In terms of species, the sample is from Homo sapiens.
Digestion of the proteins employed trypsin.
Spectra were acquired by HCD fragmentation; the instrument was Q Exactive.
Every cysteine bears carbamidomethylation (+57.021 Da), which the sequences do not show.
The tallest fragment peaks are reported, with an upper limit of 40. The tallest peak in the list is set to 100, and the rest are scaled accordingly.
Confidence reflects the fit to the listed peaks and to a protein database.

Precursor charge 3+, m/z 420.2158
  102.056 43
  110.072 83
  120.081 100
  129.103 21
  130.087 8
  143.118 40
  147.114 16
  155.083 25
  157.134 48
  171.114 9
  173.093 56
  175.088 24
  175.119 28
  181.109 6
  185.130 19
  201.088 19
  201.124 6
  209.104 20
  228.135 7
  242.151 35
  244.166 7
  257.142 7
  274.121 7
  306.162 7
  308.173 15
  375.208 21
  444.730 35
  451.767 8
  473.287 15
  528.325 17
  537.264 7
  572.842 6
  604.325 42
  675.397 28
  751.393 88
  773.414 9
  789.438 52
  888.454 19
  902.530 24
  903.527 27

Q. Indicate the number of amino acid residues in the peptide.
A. 11 residues long.

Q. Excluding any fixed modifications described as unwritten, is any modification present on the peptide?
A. No modifications to list.

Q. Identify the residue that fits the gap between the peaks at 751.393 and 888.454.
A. Gap of 137.061 observed, consistent with residue mass 137.059 for histidine (H).

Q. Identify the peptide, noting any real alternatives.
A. AEVAHFMNALR
Certainty: very high
Other contenders: -

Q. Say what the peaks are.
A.
immonium F 120.08
y6+ 751.39
immonium H 110.07
a2+ 173.09
int AL-CO 157.13
immonium E 102.06
y5+ 604.33
int VA-CO 143.12
y7++ 444.73
y1+ 175.12
int AH 209.10
y7+ 888.45
b2+ 201.09
int AL 185.13
int VAH 308.17
y4+ 473.29
int VA 171.11
int AH-CO 181.11

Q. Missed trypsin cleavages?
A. None.

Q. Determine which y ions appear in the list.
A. y1, y4, y5, y6 and y7.

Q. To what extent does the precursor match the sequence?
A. theoretical_mz=420.2169; error=-2.6 ppm.

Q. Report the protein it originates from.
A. 5'-nucleotidase (NT5E, P21589), residues 99 to 109.